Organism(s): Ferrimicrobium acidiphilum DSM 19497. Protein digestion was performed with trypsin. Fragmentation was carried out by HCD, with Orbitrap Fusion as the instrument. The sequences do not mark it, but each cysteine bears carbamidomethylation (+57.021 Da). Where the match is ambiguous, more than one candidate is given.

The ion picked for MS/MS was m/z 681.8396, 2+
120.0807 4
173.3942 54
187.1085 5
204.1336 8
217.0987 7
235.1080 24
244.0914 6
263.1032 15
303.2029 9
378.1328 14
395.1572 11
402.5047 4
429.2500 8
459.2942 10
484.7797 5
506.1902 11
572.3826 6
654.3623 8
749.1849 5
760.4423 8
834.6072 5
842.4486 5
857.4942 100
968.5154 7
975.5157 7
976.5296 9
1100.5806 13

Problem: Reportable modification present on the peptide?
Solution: Yes (deamidation on N1).

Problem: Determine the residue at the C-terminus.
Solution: K = lysine.

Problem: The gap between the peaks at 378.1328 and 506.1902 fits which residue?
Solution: The gap equals 128.0574 and corresponds to glutamine (Q), which has a residue mass of 128.0586.

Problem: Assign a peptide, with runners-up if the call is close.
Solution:
1. N(+0.98)FDQPGMIGVVGK | probable, 95%

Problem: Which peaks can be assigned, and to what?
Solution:
| m/z | ion |
|---|---|
| 857.4942 | y9 |
| 235.1080 | a2 |
| 263.1032 | b2 |
| 378.1328 | b3 |
| 1100.5806 | y11 |
| 506.1902 | b4 |
| 459.2942 | y5 |
| 303.2029 | y3 |
| 429.2500 | y9 2+ |
| 204.1336 | y2 |
| 760.4423 | y8 |
| 572.3826 | y6 |
| 244.0914 | internal DQ |
| 187.1085 | y2-NH3 |
| 120.0807 | immonium F |

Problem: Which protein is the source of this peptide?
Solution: D-3-phosphoglycerate dehydrogenase (serA, A0A0D8FW32), residues 455 to 467.

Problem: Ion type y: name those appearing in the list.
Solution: y2, y3, y5, y6, y8, y9 and y11.